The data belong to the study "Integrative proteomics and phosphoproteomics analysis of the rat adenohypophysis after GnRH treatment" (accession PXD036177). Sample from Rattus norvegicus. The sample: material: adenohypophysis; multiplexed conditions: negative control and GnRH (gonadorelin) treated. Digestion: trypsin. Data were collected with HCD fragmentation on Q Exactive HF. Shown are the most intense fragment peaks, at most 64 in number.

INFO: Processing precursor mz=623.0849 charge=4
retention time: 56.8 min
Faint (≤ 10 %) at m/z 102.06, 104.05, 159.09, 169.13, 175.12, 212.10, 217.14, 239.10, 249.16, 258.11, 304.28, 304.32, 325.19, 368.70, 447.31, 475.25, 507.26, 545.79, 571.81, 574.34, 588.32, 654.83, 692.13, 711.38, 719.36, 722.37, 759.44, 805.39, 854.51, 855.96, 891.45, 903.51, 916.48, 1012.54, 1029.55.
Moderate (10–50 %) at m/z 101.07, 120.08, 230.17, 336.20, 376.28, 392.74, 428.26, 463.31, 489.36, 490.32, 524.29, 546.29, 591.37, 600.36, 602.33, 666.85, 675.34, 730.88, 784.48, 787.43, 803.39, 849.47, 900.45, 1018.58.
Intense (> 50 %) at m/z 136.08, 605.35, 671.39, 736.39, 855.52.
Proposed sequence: not identified